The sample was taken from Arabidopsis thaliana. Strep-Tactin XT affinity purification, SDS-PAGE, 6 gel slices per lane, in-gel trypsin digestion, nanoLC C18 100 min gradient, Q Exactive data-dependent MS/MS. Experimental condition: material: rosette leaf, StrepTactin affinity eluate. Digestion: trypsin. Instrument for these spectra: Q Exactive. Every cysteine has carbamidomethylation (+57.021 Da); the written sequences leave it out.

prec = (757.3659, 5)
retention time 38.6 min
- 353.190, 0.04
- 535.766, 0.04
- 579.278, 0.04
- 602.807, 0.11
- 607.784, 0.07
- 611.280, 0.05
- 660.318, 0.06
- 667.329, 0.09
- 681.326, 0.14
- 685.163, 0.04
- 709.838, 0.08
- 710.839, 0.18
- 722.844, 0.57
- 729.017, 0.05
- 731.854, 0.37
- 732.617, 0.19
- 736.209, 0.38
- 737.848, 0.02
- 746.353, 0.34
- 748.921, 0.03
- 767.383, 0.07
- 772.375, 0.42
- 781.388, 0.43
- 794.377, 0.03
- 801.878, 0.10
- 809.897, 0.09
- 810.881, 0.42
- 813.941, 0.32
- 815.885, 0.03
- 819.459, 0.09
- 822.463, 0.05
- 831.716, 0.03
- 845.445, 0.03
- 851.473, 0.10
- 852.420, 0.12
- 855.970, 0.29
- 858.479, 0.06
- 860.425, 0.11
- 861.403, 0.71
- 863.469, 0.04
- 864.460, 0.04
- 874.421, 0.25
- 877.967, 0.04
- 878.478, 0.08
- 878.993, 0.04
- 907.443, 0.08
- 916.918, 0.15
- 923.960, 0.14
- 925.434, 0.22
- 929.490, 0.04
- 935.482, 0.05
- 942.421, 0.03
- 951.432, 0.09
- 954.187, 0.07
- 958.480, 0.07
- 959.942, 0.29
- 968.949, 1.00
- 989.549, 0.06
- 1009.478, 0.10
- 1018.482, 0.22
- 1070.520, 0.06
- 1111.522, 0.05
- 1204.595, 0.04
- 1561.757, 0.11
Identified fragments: y10 = 1204.595 | y10^2 = 602.807 | y11^2 +D = 660.318 | y12^2 +T = 710.839 | y13^2 +A = 746.353 | y14^2 +E = 810.881 | y15^2 +T = 861.403 | y16^2 +Q = 925.434 | y17^2 +S = 968.949 | y18^2 +V = 1018.482 | y19^2 +W = 1111.522 | b6 = 794.377 | b7 +L = 907.443 | b8 +Y = 1070.520 | b8^2 = 535.766 | b9^2 +S = 579.278 | b10^2 +G = 607.784 | b11^2 +F = 681.326 | b12^2 +T = 731.854 | b13 +V = 1561.757 | b13^2 = 781.388 | b14^2 +W = 874.421 | b15^2 +V = 923.960 | y8-17 = 929.490 | y13-17^2 = 737.848 | y14-18^2 = 801.878 | y16-17^2 = 916.918 | y17-18^2 = 959.942 | y18-18^2 = 1009.478 | b12-18^2 = 722.844 | b13-18^2 = 772.375 | b16-18^2 = 958.480
First choice: ADQWRHLYSGFTVWVSQTEATDEESAKEEARR [high, 99%]
Modified residues: none; Chemical formula: C164H244N48O56; Monoisotopic mass: 3781.7721 Da; Mass error: +5.6 ppm; Intensity explained: 70%; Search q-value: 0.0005; Neutral mass: 3781.793 Da